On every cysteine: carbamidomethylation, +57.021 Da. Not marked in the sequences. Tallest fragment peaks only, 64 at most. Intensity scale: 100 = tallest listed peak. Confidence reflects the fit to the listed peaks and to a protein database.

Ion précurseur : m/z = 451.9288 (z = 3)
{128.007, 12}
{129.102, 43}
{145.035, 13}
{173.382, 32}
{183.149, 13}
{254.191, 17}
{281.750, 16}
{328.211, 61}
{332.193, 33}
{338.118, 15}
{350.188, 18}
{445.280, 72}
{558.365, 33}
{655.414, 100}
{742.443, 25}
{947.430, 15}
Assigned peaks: 332.193 y3 +GQK; 445.280 y4 +I; 558.365 y5 +L; 655.414 y6 +P; 328.211 y6++; 742.443 y7 +S; 350.188 b7++; 129.102 y1-H2O
First choice: VKSPAESPLIGQK, probable, 90%
PTMs: none
Elemental formula: C60H104N16O19
Calculated mass: 1352.7664 Da
Precursor mass error: -1.3 ppm
Protein match: DUF2029 domain-containing protein (FEAC_18350, A0A0D8FT68)
Protein positions: 327-339
Taxon: Ferrimicrobium acidiphilum
Measured neutral mass: 1352.765 Da

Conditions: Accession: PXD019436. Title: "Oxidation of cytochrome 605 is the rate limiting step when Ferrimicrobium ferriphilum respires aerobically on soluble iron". The sample was obtained from Ferrimicrobium acidiphilum DSM 19497. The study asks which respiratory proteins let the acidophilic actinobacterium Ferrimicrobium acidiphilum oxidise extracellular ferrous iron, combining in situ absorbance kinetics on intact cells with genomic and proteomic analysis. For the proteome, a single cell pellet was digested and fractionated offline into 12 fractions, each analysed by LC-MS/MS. Conditions of this sample: strain: DSM 19497; material: cells. The proteins were cleaved with trypsin. Note that the data were acquired on Orbitrap Fusion with HCD fragmentation.